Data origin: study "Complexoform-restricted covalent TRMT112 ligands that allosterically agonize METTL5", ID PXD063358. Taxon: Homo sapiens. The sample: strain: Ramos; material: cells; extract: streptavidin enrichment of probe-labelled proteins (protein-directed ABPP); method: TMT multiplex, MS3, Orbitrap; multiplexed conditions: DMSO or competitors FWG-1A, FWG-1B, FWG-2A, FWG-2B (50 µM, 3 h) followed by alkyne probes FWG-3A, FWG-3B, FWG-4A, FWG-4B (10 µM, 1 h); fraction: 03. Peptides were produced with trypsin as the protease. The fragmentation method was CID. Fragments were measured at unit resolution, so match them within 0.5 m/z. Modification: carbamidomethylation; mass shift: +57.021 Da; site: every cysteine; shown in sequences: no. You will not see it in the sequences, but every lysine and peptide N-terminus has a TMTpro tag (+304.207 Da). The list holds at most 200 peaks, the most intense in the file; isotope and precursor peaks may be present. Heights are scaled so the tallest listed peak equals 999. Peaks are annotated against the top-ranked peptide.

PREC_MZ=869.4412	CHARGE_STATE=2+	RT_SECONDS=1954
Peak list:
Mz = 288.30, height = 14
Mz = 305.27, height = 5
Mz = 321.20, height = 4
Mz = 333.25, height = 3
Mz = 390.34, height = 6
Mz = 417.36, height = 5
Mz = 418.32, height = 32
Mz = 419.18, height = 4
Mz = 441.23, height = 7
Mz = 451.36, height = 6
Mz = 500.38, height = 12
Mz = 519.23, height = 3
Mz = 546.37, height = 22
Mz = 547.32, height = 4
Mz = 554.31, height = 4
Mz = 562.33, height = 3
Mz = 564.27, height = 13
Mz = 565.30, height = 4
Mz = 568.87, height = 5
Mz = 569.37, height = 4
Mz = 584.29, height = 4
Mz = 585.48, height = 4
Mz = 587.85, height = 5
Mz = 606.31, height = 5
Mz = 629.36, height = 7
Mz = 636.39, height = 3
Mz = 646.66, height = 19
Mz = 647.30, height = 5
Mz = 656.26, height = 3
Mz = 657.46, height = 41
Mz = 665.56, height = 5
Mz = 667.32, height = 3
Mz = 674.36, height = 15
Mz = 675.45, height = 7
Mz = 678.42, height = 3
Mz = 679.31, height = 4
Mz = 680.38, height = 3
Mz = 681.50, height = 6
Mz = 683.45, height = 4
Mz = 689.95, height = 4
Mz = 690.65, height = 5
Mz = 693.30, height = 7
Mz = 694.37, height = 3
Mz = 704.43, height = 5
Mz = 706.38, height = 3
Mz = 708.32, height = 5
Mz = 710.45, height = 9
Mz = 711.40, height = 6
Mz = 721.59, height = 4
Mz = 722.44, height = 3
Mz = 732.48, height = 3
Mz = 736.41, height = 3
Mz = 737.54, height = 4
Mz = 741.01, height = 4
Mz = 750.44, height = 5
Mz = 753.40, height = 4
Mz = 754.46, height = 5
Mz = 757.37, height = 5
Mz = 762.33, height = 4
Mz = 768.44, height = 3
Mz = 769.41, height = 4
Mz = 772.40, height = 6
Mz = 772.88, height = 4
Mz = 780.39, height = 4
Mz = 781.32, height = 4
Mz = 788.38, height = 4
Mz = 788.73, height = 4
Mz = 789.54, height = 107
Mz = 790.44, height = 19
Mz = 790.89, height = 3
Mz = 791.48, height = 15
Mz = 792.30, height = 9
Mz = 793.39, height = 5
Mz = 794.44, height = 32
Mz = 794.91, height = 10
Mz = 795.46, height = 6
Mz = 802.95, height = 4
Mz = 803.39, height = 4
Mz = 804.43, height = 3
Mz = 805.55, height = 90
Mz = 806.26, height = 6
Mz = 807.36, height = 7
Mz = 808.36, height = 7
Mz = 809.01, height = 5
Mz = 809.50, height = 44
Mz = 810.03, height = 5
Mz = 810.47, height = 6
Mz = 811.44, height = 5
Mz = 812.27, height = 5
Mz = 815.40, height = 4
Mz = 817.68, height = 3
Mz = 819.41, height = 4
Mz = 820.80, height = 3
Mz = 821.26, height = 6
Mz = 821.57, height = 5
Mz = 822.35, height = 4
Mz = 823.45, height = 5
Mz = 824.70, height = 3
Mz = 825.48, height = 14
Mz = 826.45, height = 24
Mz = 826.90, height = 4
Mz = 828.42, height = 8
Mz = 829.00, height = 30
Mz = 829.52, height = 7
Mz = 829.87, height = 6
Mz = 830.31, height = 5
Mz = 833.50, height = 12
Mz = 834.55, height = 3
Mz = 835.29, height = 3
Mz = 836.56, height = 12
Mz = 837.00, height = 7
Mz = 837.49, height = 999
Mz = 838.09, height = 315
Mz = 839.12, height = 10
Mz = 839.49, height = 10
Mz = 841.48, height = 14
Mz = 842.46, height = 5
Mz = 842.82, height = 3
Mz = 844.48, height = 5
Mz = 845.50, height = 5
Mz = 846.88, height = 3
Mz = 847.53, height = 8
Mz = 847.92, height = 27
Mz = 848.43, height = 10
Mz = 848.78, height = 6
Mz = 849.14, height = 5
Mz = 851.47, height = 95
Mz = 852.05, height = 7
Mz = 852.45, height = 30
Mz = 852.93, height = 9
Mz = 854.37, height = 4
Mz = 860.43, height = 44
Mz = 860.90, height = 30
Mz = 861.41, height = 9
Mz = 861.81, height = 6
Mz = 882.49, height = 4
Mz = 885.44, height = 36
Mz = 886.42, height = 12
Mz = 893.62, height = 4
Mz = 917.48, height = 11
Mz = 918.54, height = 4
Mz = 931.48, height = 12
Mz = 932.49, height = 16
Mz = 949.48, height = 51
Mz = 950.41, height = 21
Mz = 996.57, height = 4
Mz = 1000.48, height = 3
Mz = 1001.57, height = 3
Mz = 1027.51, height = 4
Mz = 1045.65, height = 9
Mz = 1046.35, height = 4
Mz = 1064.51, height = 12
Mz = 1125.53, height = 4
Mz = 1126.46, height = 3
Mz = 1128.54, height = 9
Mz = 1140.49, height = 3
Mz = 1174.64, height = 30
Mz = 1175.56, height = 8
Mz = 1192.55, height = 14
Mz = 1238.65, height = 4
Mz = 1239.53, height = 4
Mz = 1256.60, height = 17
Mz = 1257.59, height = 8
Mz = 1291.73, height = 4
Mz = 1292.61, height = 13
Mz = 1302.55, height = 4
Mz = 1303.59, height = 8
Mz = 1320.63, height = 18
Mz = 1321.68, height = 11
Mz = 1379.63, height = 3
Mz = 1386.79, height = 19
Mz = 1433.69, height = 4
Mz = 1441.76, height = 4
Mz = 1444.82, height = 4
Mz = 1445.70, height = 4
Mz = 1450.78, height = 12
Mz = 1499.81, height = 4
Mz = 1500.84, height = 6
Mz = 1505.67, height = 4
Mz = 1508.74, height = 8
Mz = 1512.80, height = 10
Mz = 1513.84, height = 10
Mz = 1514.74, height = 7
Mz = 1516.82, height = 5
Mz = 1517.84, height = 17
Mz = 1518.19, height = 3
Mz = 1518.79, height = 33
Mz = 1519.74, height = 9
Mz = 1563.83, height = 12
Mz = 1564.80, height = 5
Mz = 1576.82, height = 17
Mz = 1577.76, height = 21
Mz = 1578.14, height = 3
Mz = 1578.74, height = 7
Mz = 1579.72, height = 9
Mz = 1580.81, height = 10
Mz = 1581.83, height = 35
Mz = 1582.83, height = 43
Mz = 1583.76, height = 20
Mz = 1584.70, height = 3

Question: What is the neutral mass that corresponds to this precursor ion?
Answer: From (m/z − 1.00728) × 2 we get 1736.868 Da.

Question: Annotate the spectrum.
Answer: 418.32 = b(1); 419.18 = b(1) 13C; 546.37 = b(2); 547.32 = b(2) 13C; 657.46 = b(3)-NH3; 789.54 = b(4); 790.44 = b(4) 13C; 860.43 = prec-H2O^2; 949.48 = y(7); 950.41 = y(7) 13C; 1174.64 = b(7); 1175.56 = b(7) 13C

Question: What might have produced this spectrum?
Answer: LQQDQQEM[+15.9949]ELR
Estimated confidence: 99%
Competing matches: none close

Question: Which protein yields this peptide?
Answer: TBC1 domain family member 31 (TBC1D31, Q96DN5), residues 783 to 793.